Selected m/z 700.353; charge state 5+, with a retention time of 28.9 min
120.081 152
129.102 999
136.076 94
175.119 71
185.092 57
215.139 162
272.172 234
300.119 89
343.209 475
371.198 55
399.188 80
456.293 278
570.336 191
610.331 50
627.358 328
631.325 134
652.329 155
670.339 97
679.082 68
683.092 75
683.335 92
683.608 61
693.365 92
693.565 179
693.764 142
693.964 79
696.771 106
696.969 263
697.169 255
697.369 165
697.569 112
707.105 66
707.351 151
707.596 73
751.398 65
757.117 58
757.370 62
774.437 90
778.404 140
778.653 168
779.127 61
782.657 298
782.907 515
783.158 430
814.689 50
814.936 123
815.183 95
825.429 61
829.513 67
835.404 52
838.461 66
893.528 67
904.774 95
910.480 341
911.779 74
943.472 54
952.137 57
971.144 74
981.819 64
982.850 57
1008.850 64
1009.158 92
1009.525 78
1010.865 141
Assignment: EIKPSDVPEEERDYYLERKYPSFGNLAPR, probability 90%
Molecular formula: C157H237N41O50 | Theoretical neutral mass: 3496.7263 Da | Protein's organism: Akkermansia muciniphila | Neutral mass: 3496.729 Da
Identified fragments:
343.209	y(3)
627.358	y(6)
456.293	y(4)
272.172	y(2)
570.336	y(5)
215.139	a(2)
652.329	b(6)-H2O
120.081	imm(F)
670.339	b(6)
136.076	imm(Y)
300.119	PSD internal
399.188	PSDV internal
175.119	y(1)
751.398	b(7)-H2O
981.819	y(24)^3
943.472	y(23)^3
610.331	y(6)-NH3

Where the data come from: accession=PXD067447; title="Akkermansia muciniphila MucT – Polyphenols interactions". Organism of origin: Akkermansia muciniphila ATCC BAA-835. The digestion used trypsin. Instrument = Orbitrap Exploris 480; fragmentation = HCD.